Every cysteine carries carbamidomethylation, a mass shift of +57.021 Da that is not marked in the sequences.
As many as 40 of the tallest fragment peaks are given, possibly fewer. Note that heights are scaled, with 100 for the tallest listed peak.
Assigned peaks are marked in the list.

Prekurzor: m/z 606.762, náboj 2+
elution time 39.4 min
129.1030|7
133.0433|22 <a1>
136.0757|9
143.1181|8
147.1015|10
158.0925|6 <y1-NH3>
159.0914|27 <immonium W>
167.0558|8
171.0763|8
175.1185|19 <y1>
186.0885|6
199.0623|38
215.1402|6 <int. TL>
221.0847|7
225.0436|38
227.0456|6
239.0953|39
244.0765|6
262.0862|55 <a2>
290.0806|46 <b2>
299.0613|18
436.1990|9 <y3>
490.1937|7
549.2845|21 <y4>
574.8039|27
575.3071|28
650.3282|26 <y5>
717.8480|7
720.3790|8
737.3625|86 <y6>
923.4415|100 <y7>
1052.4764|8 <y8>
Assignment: CEWSTLCTR [high, 99%]
Modifications: only the fixed ones
Calculated mass: 1211.5063 Da
Intensity explained: 60%
Source protein: 2Fe-2S ferredoxin (BruAb1_1705, Q57BG0)
Precursor neutral mass: 1211.509 Da

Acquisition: This sample is of Brucella abortus origin. Conditions of this sample: strain: 104-M; material: cells. Digested with trypsin. Acquired on Q Exactive.